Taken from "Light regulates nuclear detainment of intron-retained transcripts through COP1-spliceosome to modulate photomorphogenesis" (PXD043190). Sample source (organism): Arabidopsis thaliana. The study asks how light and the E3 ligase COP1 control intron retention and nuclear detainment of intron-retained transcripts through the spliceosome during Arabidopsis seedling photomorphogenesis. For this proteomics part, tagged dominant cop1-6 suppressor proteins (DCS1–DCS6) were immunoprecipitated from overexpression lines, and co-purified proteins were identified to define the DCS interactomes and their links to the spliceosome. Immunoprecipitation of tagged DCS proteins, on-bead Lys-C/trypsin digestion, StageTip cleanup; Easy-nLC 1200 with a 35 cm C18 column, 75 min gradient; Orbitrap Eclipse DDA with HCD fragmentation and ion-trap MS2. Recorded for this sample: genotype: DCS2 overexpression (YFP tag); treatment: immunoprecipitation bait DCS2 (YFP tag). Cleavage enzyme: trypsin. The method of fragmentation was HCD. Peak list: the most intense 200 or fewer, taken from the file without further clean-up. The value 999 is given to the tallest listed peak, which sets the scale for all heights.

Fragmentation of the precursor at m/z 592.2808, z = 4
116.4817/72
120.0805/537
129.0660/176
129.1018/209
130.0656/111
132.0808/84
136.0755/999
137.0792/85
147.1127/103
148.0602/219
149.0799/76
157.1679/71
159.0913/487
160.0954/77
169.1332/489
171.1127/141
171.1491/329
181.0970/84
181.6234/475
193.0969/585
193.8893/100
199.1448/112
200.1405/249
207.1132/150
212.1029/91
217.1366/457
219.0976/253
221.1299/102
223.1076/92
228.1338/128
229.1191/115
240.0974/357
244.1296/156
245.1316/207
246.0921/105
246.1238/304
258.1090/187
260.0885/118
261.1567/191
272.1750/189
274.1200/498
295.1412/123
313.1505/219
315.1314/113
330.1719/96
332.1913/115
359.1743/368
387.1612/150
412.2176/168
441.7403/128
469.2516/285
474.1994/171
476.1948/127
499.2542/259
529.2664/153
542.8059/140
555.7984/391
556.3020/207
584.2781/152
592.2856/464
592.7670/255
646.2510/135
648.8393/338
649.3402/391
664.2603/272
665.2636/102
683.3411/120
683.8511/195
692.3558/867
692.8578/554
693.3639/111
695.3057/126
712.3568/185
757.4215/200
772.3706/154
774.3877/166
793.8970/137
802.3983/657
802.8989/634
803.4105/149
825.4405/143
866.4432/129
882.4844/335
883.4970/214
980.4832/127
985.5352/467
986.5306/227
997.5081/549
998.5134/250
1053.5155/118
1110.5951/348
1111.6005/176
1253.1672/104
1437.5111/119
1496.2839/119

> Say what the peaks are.
120.0805 [imm F] | 129.1018 [y1-H2O] | 136.0755 [imm Y] | 137.0792 [imm Y isotope] | 147.1127 [y1] | 159.0913 [imm W] | 160.0954 [imm W isotope] | 171.1127 [GL internal] | 229.1191 [ID internal] | 240.0974 [b2-H2O] | 244.1296 [y2-NH3] | 246.1238 [SW-CO internal] | 258.1090 [b2] | 260.0885 [SDG internal] | 261.1567 [y2] | 274.1200 [SW internal] | 332.1913 [y3] | 387.1612 [b3-H2O] | 441.7403 [y8++] | 469.2516 [y4] | 474.1994 [b4-H2O] | 499.2542 [y9++] | 555.7984 [y10++] | 556.3020 [y10++ isotope] | 584.2781 [y5] | 592.2856 [precursor++++] | 646.2510 [b6-H2O] | 648.8393 [y11++] | 649.3402 [y11++ isotope] | 664.2603 [b6] | 665.2636 [b6 isotope] | 683.3411 [y12-H2O++] | 683.8511 [y12-NH3++] | 692.3558 [y12++] | 692.8578 [y12++ isotope] | 693.3639 [y12++ 2nd isotope] | 793.8970 [y14-NH3++] | 802.3983 [y14++] | 802.8989 [y14++ isotope] | 882.4844 [y8] | 980.4832 [y9-NH3] | 997.5081 [y9] | 998.5134 [y9 isotope] | 1110.5951 [y10] | 1111.6005 [y10 isotope]

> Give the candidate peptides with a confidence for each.
EQFSDGVGYSWIDGLKDHANK
ID confidence: confident, 99%

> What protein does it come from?
Asparagine synthetase [glutamine-hydrolyzing] 2 (ASN2, Q9LV77), residues 451 to 471; it is shared, with other genes numbering 4.

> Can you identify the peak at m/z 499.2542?
m/z: 499.2542 | Ion: y9++ | Description: the last 9 residues (DGLKDHANK), charge 2+

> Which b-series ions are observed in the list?
b2 and b6.

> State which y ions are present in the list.
y1, y2, y3, y4, y5, y8, y9, y10, y11, y12 and y14.